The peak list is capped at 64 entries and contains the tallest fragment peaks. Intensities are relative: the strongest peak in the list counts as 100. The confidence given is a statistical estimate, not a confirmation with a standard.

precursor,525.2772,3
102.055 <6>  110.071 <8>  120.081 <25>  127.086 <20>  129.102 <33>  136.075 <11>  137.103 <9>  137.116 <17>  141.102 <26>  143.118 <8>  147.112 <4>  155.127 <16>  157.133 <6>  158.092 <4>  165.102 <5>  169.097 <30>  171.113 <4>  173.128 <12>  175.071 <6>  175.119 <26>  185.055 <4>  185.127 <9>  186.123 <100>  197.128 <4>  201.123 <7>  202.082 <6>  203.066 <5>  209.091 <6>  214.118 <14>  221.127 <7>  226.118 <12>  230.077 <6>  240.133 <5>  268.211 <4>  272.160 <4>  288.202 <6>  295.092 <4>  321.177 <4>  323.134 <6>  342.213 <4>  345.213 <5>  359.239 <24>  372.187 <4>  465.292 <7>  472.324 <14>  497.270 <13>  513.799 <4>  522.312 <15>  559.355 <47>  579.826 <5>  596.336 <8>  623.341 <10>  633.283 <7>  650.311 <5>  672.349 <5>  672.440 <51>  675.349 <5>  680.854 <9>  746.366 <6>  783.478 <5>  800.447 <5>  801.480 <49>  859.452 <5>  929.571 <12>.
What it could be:
  NVDSN[Deamidated]NKELSIAIR: 90%
  NVDSNN[Deamidated]KELSIAIR: 5%
The peaks do not settle the modification site.
Mods: deamidation on N5 | Theoretical neutral mass: 1572.8107 Da | Mass error: -0.6 ppm | Matched intensity: 59% | Bonds covered: 12 of 13 | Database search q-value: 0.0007 | Protein's organism: Homo sapiens
Peak assignments, taking the likeliest candidate: 186.123 a2 | 672.440 y6 | 801.480 y7 | 559.355 y5 | 175.119 y1 | 359.239 y3 | 522.312 y9²⁺ | 214.118 b2 | 472.324 y4 | 929.571 y8 | 173.128 internal LS-CO | 623.341 y11²⁺ | 185.127 internal IA | 680.854 y12²⁺ | 465.292 y8²⁺ | 201.123 internal LS | 157.133 internal IA-CO | 202.082 internal N[Deamidated]N-CO | 288.202 y2 | 175.071 internal DS-CO | 102.055 imm E | 230.077 internal N[Deamidated]N | 579.826 y10²⁺ | 203.066 internal DS | 672.349 y12-NH3²⁺ | 185.055 internal DS-H2O | 342.213 y3-NH3 | 158.092 y1-NH3 | 372.187 internal NKE | 513.799 y9-NH3²⁺ | 272.160 internal SIA

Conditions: The analysed material came from Homo sapiens. SILAC-labelled 293T nuclear extract; pull-down with biotinylated H2A or H2AK119ub1 mononucleosomes on streptavidin beads; light and heavy eluates combined, in-gel digested; nano-LC-MS/MS on Easy nLC 1000 with Q Exactive. The sample: strain: HEK293T; material: nuclear extract pull-down; extract: mononucleosome pull-down, in-gel digest; bait: H2AK119ub1 mononucleosome and unmodified H2A mononucleosome mixed. Digestion was done with trypsin. Setup: Q Exactive, HCD.